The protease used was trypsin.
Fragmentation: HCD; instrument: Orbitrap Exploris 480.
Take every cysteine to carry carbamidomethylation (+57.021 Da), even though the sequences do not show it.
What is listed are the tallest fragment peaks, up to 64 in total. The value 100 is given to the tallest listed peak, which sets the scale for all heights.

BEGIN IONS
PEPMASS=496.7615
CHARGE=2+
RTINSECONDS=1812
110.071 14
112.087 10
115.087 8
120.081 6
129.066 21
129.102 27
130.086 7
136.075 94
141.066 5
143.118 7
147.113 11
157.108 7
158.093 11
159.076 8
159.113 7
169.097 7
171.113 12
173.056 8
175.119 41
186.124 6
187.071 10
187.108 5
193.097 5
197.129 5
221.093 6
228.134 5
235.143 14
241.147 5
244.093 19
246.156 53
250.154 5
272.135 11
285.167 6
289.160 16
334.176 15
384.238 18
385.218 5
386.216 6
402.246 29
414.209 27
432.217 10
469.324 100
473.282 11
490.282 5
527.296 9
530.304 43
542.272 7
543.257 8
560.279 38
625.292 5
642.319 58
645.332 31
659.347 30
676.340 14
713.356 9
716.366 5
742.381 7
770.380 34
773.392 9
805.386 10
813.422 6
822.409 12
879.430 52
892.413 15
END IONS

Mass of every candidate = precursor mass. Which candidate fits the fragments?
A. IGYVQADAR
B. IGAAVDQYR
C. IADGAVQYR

Candidate A, IGYVQADAR.

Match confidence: confident, 99%
Ion assignments: 112.087 = R-NH3 immonium, 136.075 = Y immonium, 143.118 = a2, 157.108 = y1-H2O, 158.093 = y1-NH3, 159.076 = internal AD-CO, 171.113 = b2, 175.119 = y1, 187.071 = internal AD, 193.097 = internal GY-CO, 221.093 = internal GY, 228.134 = internal VQ, 246.156 = y2, 334.176 = b3, 414.209 = y4-H2O, 432.217 = y4, 542.272 = y5-H2O, 543.257 = y5-NH3, 560.279 = y5, 642.319 = y6-NH3, 659.347 = y6, 805.386 = y7-NH3, 822.409 = y7, 879.430 = y8
Probable second peptide in the scan: RQEIDAGADGALNR/3 at m/z 495.92, with 285.167 = b2, 289.160 = y2, 402.246 = y3, 473.282 = y4, 527.296 = b4, 530.304 = y5, 645.332 = y6, 713.356 = b6, 716.366 = y7, 770.380 = b7, 773.392 = y8